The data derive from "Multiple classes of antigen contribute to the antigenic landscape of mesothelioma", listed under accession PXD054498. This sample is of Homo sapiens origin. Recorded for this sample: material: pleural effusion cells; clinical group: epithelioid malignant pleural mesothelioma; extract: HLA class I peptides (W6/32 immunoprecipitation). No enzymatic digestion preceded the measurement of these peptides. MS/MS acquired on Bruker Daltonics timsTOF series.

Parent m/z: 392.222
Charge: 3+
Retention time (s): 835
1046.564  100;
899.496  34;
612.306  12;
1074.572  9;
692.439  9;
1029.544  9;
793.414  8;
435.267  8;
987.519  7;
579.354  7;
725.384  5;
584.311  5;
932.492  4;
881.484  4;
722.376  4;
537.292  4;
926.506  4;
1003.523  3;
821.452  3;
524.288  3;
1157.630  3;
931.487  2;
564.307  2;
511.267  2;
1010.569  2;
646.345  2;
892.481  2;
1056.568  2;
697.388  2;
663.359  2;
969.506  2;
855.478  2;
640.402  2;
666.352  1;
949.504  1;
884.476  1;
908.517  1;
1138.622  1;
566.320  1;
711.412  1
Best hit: KPRAGTEIRF
Probability correct: 0.99
Molecular formula: C52H87N17O14
Calculated monoisotopic mass: 1173.6618 Da
Intensity explained: 53%
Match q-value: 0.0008
Taxon: Homo sapiens
Ions assigned: [(1046.564, "y9"), (612.306, "int. PRAGTE"), (1029.544, "y9-NH3"), (793.414, "y7"), (435.267, "y3"), (932.492, "y8-NH3"), (722.376, "y6"), (564.307, "y4"), (949.504, "y8")]